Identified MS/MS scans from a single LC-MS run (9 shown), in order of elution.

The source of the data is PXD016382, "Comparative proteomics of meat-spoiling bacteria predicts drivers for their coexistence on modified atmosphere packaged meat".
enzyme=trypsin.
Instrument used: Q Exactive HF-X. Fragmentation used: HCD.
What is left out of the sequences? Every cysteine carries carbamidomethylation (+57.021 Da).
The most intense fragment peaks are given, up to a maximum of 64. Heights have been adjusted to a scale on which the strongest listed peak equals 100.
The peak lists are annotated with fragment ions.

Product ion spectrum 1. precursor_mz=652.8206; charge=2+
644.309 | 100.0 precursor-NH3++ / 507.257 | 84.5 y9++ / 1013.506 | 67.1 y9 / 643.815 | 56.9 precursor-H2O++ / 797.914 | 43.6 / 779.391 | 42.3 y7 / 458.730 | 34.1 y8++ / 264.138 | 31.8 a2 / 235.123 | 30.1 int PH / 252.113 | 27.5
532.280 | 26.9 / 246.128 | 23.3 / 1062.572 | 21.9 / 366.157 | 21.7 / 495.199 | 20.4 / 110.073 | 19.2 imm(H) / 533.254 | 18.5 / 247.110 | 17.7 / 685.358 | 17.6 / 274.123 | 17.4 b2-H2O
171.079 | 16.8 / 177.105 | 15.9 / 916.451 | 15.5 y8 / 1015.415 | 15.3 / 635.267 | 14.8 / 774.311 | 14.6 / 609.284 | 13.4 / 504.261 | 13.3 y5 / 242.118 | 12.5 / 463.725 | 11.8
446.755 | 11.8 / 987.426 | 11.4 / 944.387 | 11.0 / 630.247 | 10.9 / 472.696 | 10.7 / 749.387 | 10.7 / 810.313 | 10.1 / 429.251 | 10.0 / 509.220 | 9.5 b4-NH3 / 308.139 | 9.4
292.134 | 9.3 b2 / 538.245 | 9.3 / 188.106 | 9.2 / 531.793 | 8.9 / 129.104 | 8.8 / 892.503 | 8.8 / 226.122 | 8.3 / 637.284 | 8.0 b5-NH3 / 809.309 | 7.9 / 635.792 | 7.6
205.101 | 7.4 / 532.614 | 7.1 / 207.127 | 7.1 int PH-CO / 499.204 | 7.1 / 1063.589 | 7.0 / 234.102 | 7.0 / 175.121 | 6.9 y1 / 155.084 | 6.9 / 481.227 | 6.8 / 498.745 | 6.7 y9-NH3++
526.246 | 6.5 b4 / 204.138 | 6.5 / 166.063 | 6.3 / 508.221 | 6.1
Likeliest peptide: QYPHQFSGGQR 0.99

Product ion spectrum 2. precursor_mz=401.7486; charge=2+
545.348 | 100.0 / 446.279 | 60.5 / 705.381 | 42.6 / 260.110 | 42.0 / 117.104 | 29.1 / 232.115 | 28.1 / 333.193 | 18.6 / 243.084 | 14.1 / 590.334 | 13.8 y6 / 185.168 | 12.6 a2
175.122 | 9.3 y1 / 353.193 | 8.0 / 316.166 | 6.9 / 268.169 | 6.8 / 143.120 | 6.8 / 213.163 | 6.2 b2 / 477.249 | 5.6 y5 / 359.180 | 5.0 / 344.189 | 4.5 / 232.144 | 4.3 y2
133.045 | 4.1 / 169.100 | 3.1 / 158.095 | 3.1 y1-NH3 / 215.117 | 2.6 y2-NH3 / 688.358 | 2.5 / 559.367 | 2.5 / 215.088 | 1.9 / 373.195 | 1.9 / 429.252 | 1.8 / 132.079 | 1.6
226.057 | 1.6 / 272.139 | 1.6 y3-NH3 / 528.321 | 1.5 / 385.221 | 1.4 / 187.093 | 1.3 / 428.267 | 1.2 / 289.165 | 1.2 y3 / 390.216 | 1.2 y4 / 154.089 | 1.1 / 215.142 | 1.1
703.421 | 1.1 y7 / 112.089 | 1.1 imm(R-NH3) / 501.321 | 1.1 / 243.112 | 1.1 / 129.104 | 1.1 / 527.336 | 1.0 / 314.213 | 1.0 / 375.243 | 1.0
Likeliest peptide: VILSTGGR 0.90
Another precursor seems to contribute: VCVITGR/2 at m/z 402.73, with 260.11 -> b2, 333.19 -> y3, 359.18 -> b3, 446.28 -> y4, 545.35 -> y5, 705.38 -> y6

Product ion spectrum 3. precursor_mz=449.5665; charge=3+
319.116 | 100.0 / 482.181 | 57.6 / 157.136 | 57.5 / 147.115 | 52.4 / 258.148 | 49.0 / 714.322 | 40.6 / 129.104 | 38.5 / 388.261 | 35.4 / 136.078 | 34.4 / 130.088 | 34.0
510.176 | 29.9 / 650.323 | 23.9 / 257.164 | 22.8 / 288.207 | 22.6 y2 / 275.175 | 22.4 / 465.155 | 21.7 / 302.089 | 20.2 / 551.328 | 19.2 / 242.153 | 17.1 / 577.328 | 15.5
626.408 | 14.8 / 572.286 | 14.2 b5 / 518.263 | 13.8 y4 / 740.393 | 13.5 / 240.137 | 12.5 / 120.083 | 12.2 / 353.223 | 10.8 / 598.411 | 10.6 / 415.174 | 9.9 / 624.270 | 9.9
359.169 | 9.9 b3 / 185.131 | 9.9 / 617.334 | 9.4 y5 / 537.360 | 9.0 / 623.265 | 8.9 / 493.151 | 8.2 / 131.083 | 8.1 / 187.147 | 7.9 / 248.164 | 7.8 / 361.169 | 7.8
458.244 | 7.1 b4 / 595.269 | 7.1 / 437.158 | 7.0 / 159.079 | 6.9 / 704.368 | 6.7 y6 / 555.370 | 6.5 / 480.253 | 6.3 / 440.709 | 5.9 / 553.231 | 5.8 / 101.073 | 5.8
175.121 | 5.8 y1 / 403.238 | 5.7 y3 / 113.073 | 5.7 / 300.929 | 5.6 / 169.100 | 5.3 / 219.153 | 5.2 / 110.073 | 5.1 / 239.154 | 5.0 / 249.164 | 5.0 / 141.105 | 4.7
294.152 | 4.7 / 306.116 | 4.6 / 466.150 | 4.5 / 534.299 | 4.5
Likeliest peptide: RSDVNASVDDLR 0.90

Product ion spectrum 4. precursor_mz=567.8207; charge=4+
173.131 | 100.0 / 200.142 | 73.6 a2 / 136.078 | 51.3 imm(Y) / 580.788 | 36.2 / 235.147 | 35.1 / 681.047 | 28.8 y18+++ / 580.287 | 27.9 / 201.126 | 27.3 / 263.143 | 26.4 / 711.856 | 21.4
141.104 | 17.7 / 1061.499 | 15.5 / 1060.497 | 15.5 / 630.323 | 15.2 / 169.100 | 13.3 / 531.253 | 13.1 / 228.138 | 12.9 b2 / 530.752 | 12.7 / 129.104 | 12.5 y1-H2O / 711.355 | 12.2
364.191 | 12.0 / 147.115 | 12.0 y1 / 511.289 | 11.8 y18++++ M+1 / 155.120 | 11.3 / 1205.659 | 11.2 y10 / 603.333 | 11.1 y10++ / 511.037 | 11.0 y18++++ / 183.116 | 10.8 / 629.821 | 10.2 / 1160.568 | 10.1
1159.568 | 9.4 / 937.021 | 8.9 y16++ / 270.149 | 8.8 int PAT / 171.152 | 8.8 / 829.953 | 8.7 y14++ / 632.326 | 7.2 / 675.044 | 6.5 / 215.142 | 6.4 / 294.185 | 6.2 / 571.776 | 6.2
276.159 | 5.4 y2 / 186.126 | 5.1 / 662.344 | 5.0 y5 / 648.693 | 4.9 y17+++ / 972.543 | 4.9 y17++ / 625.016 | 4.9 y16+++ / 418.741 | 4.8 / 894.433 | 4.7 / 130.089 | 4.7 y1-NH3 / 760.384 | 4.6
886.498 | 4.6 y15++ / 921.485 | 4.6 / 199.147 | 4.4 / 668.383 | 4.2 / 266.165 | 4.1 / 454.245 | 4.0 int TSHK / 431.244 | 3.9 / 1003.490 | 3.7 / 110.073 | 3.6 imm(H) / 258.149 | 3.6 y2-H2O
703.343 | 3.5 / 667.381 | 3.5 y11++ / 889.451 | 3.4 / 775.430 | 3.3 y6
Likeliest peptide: NIPATITSHKPGYLIKEEEK 0.99

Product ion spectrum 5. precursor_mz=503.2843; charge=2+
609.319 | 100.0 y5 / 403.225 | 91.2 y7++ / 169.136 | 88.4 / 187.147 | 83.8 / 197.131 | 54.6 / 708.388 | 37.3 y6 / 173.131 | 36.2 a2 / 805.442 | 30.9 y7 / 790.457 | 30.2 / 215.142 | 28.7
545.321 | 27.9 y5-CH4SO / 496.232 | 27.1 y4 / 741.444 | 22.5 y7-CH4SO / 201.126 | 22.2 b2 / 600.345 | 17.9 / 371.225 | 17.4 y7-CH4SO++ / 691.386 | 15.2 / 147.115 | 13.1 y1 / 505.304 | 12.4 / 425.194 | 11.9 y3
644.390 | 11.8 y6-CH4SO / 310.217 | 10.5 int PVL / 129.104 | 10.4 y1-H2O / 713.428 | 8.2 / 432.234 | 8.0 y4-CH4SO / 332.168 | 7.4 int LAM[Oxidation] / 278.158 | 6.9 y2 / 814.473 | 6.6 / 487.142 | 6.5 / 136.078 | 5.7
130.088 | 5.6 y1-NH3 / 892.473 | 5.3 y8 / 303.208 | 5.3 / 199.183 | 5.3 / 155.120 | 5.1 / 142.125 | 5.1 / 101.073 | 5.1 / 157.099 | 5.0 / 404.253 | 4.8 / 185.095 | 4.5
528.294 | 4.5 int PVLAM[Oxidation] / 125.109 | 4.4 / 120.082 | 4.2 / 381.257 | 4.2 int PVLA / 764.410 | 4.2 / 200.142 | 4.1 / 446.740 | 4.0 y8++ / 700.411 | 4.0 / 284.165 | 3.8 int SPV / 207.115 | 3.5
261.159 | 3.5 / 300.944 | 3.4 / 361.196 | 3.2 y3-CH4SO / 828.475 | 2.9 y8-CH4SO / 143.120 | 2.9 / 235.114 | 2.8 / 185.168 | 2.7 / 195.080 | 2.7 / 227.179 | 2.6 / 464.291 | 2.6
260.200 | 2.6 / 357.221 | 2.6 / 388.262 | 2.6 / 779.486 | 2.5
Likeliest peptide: LSPVLAM[Oxidation]MK 0.95
Another precursor seems to contribute: TIVWTTGVK/2 at m/z 502.80, with 215.14 -> b2, 303.21 -> y3, 404.25 -> y4, 505.30 -> y5, 691.39 -> y6, 790.46 -> y7

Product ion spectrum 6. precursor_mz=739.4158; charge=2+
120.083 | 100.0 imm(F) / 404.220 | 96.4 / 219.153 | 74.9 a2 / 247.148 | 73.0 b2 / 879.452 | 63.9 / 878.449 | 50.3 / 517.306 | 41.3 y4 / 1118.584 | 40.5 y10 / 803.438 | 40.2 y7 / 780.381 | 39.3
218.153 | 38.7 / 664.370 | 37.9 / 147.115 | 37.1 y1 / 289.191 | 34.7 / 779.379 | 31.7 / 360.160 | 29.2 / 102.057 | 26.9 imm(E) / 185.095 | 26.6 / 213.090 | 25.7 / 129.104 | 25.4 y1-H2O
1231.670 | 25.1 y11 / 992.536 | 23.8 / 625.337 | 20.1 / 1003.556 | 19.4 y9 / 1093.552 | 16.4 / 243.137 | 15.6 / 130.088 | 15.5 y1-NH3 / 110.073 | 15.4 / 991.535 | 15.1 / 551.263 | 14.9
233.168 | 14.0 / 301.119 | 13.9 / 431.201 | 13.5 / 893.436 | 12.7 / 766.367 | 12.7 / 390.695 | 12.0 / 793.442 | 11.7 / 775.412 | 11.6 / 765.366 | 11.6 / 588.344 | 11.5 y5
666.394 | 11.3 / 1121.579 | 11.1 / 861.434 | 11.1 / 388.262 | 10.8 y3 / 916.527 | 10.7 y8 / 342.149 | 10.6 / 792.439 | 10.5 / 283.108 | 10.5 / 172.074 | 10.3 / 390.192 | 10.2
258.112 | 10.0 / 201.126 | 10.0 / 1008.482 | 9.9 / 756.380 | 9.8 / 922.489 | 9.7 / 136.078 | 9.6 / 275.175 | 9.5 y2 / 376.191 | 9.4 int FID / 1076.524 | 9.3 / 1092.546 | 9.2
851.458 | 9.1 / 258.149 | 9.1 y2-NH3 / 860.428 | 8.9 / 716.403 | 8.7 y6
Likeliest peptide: VFIDSLSQAEIQK 0.90

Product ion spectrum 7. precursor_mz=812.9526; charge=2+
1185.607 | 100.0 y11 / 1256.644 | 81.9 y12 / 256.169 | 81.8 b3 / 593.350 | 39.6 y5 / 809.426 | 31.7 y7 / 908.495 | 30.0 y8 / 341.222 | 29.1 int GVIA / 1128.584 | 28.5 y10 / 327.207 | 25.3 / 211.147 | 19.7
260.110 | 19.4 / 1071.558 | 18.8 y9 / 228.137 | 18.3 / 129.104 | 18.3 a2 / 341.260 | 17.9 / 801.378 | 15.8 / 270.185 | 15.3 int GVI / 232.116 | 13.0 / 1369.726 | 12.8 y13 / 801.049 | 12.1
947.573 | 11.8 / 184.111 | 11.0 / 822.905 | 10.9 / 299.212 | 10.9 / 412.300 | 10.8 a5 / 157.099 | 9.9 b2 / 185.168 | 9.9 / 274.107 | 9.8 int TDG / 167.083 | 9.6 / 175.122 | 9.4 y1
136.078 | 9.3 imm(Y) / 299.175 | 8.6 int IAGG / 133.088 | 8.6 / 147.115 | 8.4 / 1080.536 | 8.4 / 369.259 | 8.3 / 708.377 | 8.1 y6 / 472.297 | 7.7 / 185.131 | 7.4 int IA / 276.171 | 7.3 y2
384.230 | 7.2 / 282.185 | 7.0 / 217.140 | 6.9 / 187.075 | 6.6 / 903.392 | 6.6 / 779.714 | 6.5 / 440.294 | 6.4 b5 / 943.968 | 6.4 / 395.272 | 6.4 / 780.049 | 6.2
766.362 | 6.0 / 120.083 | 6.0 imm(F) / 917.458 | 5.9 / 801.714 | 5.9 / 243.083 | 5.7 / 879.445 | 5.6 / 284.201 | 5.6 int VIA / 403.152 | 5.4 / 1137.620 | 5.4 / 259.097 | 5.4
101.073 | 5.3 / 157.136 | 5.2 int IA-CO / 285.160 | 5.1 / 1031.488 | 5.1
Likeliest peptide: VGVIAGGYVTDGFITR 0.99

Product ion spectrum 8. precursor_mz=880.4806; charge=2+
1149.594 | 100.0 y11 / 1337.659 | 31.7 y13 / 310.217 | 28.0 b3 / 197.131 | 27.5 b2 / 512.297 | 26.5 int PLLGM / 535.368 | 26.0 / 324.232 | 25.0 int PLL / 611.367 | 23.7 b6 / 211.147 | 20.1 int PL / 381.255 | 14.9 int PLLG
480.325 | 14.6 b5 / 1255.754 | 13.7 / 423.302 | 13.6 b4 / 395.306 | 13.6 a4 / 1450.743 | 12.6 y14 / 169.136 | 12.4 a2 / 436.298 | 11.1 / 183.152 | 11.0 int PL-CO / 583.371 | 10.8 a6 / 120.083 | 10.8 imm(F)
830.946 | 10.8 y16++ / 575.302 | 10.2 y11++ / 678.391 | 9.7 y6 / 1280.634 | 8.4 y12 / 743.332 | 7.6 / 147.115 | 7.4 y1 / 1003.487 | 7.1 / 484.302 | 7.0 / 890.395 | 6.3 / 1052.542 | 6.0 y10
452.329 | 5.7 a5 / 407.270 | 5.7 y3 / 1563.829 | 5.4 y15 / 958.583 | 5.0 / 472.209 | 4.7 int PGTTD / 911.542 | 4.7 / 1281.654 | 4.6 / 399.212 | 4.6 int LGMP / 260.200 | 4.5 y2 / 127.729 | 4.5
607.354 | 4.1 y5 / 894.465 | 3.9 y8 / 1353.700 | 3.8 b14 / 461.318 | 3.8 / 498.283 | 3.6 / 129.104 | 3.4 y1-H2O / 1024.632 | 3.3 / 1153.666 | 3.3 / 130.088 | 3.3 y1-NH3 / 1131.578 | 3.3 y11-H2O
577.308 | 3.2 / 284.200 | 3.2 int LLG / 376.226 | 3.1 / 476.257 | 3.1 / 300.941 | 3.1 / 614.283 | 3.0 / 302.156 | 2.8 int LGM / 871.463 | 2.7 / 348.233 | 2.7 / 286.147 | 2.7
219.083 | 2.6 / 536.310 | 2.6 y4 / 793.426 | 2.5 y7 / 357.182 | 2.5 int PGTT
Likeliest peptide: VPLLGMPGTTDAAEFIK 0.99

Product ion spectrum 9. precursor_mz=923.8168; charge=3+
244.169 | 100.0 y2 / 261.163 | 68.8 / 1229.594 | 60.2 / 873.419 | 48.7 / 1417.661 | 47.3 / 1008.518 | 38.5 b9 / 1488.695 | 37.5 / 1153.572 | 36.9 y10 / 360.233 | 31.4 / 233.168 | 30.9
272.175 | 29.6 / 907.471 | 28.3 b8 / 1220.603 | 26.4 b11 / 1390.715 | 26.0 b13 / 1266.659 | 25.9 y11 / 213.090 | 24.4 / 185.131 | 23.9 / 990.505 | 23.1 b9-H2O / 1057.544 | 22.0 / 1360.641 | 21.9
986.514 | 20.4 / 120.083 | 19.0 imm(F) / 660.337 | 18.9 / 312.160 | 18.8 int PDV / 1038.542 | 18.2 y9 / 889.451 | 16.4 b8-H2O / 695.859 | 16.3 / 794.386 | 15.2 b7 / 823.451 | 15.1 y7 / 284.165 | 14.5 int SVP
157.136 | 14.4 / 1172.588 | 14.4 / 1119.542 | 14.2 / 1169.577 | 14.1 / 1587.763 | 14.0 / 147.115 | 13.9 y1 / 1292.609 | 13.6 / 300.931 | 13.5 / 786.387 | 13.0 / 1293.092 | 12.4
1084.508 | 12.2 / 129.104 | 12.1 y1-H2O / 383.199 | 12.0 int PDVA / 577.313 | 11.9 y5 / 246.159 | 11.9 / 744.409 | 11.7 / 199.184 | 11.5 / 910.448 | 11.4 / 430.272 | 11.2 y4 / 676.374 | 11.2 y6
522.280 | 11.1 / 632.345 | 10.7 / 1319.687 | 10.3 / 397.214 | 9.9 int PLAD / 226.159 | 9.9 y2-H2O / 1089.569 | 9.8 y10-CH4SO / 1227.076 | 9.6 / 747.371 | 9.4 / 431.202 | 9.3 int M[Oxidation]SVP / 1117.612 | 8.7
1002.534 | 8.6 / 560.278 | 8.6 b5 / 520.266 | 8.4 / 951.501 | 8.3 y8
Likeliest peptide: YPLADYALTPDVAIIDSQFVM[Oxidation]SVPK 0.98
Another precursor seems to contribute: FLVAGMGDALSTYFEAR/2 at m/z 924.46, with 246.16 -> y2, 261.16 -> b2, 360.23 -> b3, 786.39 -> y6, 873.42 -> y7, 986.51 -> y8, 1057.54 -> y9, 1229.59 -> y11, 1360.64 -> y12, 1417.66 -> y13, 1488.70 -> y14, 1587.76 -> y15